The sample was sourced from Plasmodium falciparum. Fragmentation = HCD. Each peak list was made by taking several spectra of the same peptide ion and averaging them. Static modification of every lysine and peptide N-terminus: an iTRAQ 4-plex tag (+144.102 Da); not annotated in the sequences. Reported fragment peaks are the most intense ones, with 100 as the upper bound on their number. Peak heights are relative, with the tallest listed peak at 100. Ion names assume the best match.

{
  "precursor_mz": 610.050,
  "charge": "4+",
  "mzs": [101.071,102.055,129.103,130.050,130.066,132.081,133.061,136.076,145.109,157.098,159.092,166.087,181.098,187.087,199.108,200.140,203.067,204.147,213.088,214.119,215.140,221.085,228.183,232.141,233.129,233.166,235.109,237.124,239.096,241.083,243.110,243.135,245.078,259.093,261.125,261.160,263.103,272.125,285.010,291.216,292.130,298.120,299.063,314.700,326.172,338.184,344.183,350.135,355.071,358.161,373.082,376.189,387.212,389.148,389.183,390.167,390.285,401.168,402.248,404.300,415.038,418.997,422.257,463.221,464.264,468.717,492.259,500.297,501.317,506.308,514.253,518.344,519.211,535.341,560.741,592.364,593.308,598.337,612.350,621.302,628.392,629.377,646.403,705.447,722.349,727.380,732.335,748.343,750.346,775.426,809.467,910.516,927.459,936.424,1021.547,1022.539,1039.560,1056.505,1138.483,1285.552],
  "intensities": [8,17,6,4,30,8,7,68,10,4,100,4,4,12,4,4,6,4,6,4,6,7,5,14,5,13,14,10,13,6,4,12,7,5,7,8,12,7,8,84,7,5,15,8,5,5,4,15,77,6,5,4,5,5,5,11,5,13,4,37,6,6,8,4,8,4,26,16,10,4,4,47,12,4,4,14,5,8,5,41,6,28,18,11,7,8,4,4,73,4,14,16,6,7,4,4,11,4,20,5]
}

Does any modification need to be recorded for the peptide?
No, nothing to report.

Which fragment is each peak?
101.071 [imm. Q], 102.055 [imm. E], 136.076 [imm. Y], 145.109 [tag ion], 159.092 [imm. W], 203.067 [internal SD], 204.147 [a1], 215.140 [internal LE-CO], 232.141 [b1], 233.129 [internal PY-CO], 233.166 [internal FL-CO], 235.109 [internal DF-CO], 241.083 [internal EE-H2O], 243.110 [internal QN], 243.135 [internal LE], 259.093 [internal EE], 261.125 [internal PY], 261.160 [internal FL], 263.103 [internal DF], 291.216 [y1], 292.130 [internal YQ], 326.172 [internal LET-H2O], 344.183 [internal LET], 350.135 [internal SDF], 376.189 [internal DFL], 389.148 [internal WSD], 390.167 [internal PYE], 404.300 [y2], 463.221 [internal SDFL], 464.264 [a3], 492.259 [b3], 501.317 [y3-NH3], 518.344 [y3], 519.211 [internal PYEE], 593.308 [a4], 621.302 [b4], 628.392 [y4-H2O], 629.377 [y4-NH3], 646.403 [y4], 722.349 [a5], 732.335 [b5-H2O], 750.346 [b5], 809.467 [y5], 910.516 [y6], 936.424 [b6], 1021.547 [y7-H2O], 1022.539 [y7-NH3], 1039.560 [y7], 1138.483 [b8], 1285.552 [b9]

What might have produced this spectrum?
SPYEEWSDFLETYQNLK
Certainty: 0.99

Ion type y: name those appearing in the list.
y1, y2, y3, y4, y5, y6 and y7.